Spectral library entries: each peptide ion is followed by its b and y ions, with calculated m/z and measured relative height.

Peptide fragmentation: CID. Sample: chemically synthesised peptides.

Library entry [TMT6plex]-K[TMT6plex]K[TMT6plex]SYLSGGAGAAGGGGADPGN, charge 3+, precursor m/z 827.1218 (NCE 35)
287.135|10.3 = y(3)
402.162|2.9 = y(4)
654.436|1.5 = b(5)^2
697.952|2.9 = b(6)^2
701.285|1.5 = y(9)
726.463|8.8 = b(7)^2
754.974|4.4 = b(8)^2
772.322|1.5 = y(10)
790.492|4.4 = b(9)^2
854.522|11.8 = b(11)^2
890.040|16.2 = b(12)^2
918.551|5.9 = b(13)^2
947.062|7.3 = b(14)^2
975.572|8.8 = b(15)^2
1004.083|7.3 = b(16)^2
1039.602|32.3 = b(17)^2
1097.115|100.0 = b(18)^2

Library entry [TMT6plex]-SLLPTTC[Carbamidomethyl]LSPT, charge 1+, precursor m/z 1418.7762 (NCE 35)
430.286|7.0 = b(2)
543.370|33.0 = b(3)
640.423|1.0 = b(4)
741.471|9.0 = b(5)
842.518|11.0 = b(6)
876.413|14.0 = y(8)
989.497|4.0 = y(9)
1002.549|24.0 = b(7)
1102.581|1.0 = y(10)
1115.633|46.0 = b(8)
1202.665|100.0 = b(9)
1299.718|3.0 = b(10)

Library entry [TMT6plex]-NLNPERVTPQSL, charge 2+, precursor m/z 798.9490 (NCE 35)
344.213|32.0 = b(1)
347.193|1.0 = y(3)
400.735|2.0 = y(7)^2
444.245|26.0 = y(4)
457.297|26.0 = b(2)
465.256|2.0 = y(8)^2
477.272|16.0 = b(6)^2
513.783|5.0 = y(9)^2
526.806|5.0 = b(7)^2
545.293|9.0 = y(5)
570.804|4.0 = y(10)^2
571.340|100.0 = b(3)
577.330|18.0 = b(8)^2
625.856|3.0 = b(9)^2
627.346|2.0 = y(11)^2
644.361|4.0 = y(6)
668.393|55.0 = b(4)
689.886|85.0 = b(10)^2
733.402|96.0 = b(11)^2
800.462|1.0 = y(7)
929.505|4.0 = y(8)
953.537|11.0 = b(6)
1026.558|81.0 = y(9)
1052.605|12.0 = b(7)
1140.601|47.0 = y(10)
1153.653|50.0 = b(8)
1253.685|13.0 = y(11)
1378.764|4.0 = b(10)

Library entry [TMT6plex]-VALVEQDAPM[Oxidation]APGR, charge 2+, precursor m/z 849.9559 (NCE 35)
329.239|16.0 = b(1)
400.276|13.0 = b(2)
513.360|17.0 = b(3)
612.428|20.0 = b(4)
644.318|16.0 = y(6)
715.356|79.0 = y(7)
741.471|16.0 = b(5)
830.383|6.0 = y(8)
869.529|7.0 = b(6)
958.441|8.0 = y(9)
984.556|100.0 = b(7)
1055.593|22.0 = b(8)
1087.484|14.0 = y(10)
1186.552|12.0 = y(11)
1299.636|8.0 = y(12)
1370.673|20.0 = y(13)

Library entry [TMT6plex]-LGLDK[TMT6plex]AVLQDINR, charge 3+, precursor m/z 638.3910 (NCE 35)
343.254|4.0 = b(1)
400.276|2.0 = b(2)
402.246|30.0 = y(3)
493.326|7.0 = b(5)^2
513.360|2.0 = b(3)
517.273|2.0 = y(4)
528.845|11.0 = b(6)^2
578.379|19.0 = b(7)^2
628.387|27.0 = b(4)
643.393|9.0 = y(9)^2
645.331|2.0 = y(5)
698.950|12.0 = b(9)^2
700.907|5.0 = y(10)^2
756.464|100.0 = b(10)^2
757.449|15.0 = y(11)^2
758.416|9.0 = y(6)
785.959|17.0 = y(12)^2
813.006|6.0 = b(11)^2
857.484|3.0 = y(7)
870.027|17.0 = b(12)^2
928.521|2.0 = y(8)

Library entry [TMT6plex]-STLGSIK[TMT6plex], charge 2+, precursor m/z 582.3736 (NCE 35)
317.202|31.0 = b(1)
373.752|8.0 = y(5)^2
376.276|73.0 = y(1)
418.250|40.0 = b(2)
424.276|1.0 = y(6)^2
489.360|24.0 = y(2)
531.334|49.0 = b(3)
576.392|27.0 = y(3)
588.355|11.0 = b(4)
633.413|100.0 = y(4)
675.387|32.0 = b(5)
746.497|44.0 = y(5)
788.472|27.0 = b(6)
847.545|51.0 = y(6)

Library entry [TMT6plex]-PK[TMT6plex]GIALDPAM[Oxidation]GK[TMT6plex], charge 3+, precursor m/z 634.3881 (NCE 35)
342.744|2.0 = b(2)^2
371.255|1.0 = b(3)^2
374.715|5.0 = y(5)^2
376.276|2.0 = y(1)
427.797|4.0 = b(4)^2
432.228|1.0 = y(6)^2
433.297|5.0 = y(2)
463.315|8.0 = b(5)^2
519.857|8.0 = b(6)^2
577.371|100.0 = b(7)^2
580.333|3.0 = y(3)
625.897|1.0 = b(8)^2
651.370|1.0 = y(4)
661.416|5.0 = b(9)^2
684.481|22.0 = b(2)
734.934|2.0 = b(10)^2
748.422|28.0 = y(5)
863.449|3.0 = y(6)
925.624|2.0 = b(5)
1038.708|2.0 = b(6)
1153.734|7.0 = b(7)

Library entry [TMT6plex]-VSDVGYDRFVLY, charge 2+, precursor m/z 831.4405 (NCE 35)
295.165|2.0 = y(2)
329.239|13.0 = b(1)
416.271|6.0 = b(2)
488.250|1.0 = y(7)^2
516.761|2.0 = y(8)^2
531.298|100.0 = b(3)
561.293|22.0 = b(8)^2
630.366|13.0 = b(4)
634.827|16.0 = b(9)^2
684.361|37.0 = b(10)^2
687.387|10.0 = b(5)
697.403|58.0 = y(5)
740.904|46.0 = b(11)^2
812.430|3.0 = y(6)
850.451|10.0 = b(6)
965.478|54.0 = b(7)
975.493|3.0 = y(7)
1032.515|18.0 = y(8)
1121.579|1.0 = b(8)
1131.583|98.0 = y(9)
1246.610|6.0 = y(10)
1333.642|28.0 = y(11)
1367.716|4.0 = b(10)

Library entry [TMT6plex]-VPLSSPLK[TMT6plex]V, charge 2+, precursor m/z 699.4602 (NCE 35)
329.239|43.0 = b(1)
475.344|4.0 = y(2)
535.345|7.0 = y(8)^2
539.375|3.0 = b(3)
626.407|5.0 = b(4)
640.921|9.0 = b(8)^2
713.440|3.0 = b(5)
772.513|7.0 = y(5)
859.545|8.0 = y(6)
923.576|1.0 = b(7)
972.629|2.0 = y(7)
1069.682|100.0 = y(8)